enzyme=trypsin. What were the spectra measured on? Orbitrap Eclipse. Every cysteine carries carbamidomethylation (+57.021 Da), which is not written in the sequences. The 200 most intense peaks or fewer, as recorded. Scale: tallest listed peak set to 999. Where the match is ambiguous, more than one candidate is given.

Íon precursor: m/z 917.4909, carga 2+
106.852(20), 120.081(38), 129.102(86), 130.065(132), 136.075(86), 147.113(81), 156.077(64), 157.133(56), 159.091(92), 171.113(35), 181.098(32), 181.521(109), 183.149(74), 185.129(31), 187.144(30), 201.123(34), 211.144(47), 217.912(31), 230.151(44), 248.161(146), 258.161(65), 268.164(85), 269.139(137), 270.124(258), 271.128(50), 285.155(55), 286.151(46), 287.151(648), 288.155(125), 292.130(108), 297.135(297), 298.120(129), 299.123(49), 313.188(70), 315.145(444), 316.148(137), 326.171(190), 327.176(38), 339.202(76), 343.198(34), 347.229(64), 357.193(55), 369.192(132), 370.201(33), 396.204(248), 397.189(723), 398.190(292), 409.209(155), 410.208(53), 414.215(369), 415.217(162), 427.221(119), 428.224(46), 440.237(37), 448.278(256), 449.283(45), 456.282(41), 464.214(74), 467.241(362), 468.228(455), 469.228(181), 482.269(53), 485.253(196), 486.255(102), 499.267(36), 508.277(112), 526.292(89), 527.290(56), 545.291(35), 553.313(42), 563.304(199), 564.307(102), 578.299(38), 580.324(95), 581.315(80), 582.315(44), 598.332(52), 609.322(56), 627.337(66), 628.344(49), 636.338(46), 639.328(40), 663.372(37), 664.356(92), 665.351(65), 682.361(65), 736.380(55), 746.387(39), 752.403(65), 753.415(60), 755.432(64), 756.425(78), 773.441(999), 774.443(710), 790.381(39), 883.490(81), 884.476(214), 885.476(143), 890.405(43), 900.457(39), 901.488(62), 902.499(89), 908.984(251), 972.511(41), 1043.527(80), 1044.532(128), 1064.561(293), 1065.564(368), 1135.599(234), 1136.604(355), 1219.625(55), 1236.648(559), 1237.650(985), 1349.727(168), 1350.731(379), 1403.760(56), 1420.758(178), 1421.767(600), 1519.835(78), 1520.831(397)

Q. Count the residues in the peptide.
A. The peptide is 16 residues long.

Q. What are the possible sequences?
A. {"QWVAITAYQPIDTVTK": 0.99}

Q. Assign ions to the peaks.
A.
* 773.441 = y7
* 397.189 = b3-NH3
* 774.443 = y7 iso1
* 287.151 = a2
* 1236.648 = y11
* 468.228 = b4-NH3
* 315.145 = b2
* 414.215 = b3
* 1065.564 = y9 iso1
* 467.241 = b4-H2O
* 297.135 = b2-H2O
* 1064.561 = y9
* 398.190 = b3-NH3 iso1
* 448.278 = y4
* 908.984 = parent-NH3^2
* 396.204 = b3-H2O
* 1135.599 = y10
* 884.476 = y8-NH3
* 563.304 = y5
* 485.253 = b4
* 326.171 = int PID
* 469.228 = b4-NH3 iso1
* 1420.758 = y13
* 1349.727 = y12
* 415.217 = b3 iso1
* 248.161 = y2
* 885.476 = y8-NH3 iso1
* 316.148 = int DTV
* 298.120 = b2-NH3
* 288.155 = a2 iso1
* 427.221 = int PIDT
* 292.130 = int YQ
* 564.307 = y5 iso1
* 486.255 = b4 iso1
* 580.324 = b5-H2O
* 159.091 = immonium W
* 129.102 = y1-H2O
* 136.075 = immonium Y
* 147.113 = y1
* 883.490 = y8-H2O
* 581.315 = b5-NH3
* 1043.527 = b9-H2O
* 1519.835 = y14
* 339.202 = int QPI
* 183.149 = int PI-CO
* 464.214 = int TAYQ
* 627.337 = int PIDTVT
* 752.403 = b7-H2O
* 682.361 = b6-NH3
* 755.432 = y7-H2O
* 347.229 = y3
* 157.133 = int AI-CO
* 1219.625 = y11-NH3
* 357.193 = int WVA
* 598.332 = b5
* 299.123 = b2-NH3 iso1
* 628.344 = int PIDTVT iso1
* 211.144 = int PI
* 428.224 = int PIDT iso1
* 449.283 = y4 iso1
* 582.315 = b5-NH3 iso1
* 230.151 = y2-H2O
* 327.176 = int PID iso1
* 545.291 = y5-H2O
* 171.113 = int VA
* 201.123 = int TV
* 185.129 = int AI

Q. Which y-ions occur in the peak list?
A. y1, y2, y3, y4, y5, y7, y9, y10, y11, y12, y13 and y14.